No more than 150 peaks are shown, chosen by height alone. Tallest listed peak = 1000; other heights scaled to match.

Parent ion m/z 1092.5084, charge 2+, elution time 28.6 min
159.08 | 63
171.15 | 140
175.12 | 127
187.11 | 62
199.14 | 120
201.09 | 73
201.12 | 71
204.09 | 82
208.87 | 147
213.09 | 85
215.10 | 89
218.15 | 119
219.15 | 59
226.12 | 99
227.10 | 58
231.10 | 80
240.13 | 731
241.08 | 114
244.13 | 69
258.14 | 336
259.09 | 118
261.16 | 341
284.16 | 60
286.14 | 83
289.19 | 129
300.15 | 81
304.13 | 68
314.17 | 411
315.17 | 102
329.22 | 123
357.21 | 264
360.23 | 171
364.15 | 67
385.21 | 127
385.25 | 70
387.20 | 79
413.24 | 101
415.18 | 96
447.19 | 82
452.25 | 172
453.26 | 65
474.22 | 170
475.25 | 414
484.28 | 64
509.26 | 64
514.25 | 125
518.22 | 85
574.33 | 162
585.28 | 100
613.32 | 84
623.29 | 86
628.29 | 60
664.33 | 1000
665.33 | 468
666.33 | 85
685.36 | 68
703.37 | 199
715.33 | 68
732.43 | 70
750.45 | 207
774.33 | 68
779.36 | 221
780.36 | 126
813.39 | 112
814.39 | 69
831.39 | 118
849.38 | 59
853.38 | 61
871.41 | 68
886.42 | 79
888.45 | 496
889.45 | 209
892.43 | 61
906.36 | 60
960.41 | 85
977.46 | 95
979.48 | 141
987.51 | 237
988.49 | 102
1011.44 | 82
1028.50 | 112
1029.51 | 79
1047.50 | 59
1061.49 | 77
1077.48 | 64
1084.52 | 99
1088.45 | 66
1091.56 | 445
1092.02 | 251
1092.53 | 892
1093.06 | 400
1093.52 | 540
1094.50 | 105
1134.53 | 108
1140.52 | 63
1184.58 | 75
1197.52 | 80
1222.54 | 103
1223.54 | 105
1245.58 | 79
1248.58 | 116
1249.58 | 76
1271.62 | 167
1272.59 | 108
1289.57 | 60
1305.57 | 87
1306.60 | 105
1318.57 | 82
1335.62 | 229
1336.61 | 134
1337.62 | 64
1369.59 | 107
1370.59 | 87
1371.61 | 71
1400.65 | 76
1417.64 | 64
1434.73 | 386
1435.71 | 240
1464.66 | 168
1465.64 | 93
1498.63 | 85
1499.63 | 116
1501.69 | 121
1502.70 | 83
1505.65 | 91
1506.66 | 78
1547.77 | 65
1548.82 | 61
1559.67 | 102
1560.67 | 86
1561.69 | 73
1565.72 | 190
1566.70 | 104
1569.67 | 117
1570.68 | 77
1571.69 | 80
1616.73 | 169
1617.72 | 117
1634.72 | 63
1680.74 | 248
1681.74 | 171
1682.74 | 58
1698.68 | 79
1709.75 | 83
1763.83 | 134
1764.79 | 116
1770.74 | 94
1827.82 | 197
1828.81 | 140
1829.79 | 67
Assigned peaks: 159.08 (b2) | 240.13 (b3-H2O) | 244.13 (y2-NH3) | 258.14 (b3) | 261.16 (y2) | 314.17 (VDV internal) | 315.17 (VDV internal+i) | 329.22 (a4) | 357.21 (b4) | 360.23 (y3) | 364.15 (FDT internal) | 475.25 (y4) | 574.33 (y5) | 685.36 (y6-H2O) | 703.37 (y6) | 831.39 (b8-H2O) | 871.41 (y8-NH3) | 888.45 (y8) | 889.45 (y8+i) | 987.51 (y9) | 1134.53 (y10) | 1184.58 (y11-CH4SO) | 1197.52 (b11) | 1248.58 (y11) | 1249.58 (y11+i) | 1271.62 (y12-CH4SO) | 1318.57 (y12-NH3) | 1335.62 (y12) | 1464.66 (y13) | 1565.72 (y14) | 1680.74 (y15) | 1681.74 (y15+i) | 1682.74 (y15+2i) | 1709.75 (b16) | 1827.82 (y16) | 1828.81 (y16+i)
Rank 1: GTVVFDTESNM[+15.9949]VGQEVDVNK
Confidence: 99%
Modified residues: oxidation on M11 | Monoisotopic mass: 2183.0052 Da | Error: -1.4 ppm | Explained intensity: 32% | Bond coverage: 16 of 19 | Source protein: Glycosyl hydrolase family 13 catalytic domain-containing protein (PMEA_00019214, A0AAU9X877) | Precursor neutral mass: 2183.002 Da

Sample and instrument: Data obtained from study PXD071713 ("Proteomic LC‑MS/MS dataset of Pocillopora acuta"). The sample derives from Pocillopora acuta. Sample details: material: whole larvae (pool of 10); time: planula larva. The sample was digested using trypsin. These are HCD spectra acquired on Q Exactive HF.